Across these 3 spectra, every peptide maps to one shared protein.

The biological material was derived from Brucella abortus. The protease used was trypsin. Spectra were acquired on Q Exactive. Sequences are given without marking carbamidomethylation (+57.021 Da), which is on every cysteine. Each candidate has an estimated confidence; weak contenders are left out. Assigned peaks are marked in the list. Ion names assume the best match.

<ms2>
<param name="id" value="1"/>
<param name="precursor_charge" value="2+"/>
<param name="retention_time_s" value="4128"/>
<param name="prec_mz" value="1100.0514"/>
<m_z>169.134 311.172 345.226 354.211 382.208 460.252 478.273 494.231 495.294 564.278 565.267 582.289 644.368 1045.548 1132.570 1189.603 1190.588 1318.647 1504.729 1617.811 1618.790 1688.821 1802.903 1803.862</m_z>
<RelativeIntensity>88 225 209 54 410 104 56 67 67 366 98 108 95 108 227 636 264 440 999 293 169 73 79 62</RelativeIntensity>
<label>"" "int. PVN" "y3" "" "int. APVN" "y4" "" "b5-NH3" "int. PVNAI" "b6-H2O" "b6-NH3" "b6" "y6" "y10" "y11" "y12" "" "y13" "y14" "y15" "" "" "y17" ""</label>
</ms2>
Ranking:
  EAPVNAIWEGSGNVMALDVAR (0.99)

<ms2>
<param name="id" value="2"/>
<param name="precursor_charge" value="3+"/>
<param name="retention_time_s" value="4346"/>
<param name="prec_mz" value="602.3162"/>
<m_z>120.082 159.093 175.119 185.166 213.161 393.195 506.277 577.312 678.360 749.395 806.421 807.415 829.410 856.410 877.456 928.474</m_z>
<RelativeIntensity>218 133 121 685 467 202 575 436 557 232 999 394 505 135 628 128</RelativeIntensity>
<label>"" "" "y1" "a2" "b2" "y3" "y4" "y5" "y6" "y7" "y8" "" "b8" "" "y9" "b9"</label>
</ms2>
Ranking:
  VLADMALDVAGATALSMR (0.99)

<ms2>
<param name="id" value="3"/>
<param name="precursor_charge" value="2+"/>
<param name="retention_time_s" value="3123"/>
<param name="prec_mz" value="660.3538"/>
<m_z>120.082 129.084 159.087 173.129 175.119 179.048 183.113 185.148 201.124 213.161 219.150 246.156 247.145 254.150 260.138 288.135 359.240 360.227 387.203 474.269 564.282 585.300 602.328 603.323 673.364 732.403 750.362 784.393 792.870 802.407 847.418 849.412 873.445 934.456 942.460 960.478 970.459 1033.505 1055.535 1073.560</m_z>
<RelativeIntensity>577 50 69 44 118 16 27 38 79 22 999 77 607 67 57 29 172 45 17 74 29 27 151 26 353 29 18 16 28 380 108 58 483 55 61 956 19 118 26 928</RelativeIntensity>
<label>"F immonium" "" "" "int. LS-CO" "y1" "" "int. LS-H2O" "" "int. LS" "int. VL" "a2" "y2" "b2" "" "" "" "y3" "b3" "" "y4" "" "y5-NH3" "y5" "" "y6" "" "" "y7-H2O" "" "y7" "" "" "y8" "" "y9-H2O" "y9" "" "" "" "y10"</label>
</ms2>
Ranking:
  FVLSAEAQDLAR (0.99)

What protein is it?
Acyl-CoA dehydrogenase family protein (BruAb2_0626, Q577Z7).

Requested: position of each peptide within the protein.
FVLSAEAQDLAR (55-66), VLADMALDVAGATALSMR (347-364), EAPVNAIWEGSGNVMALDVAR (425-445).

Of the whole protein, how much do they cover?
51 of its 551 residues (9%).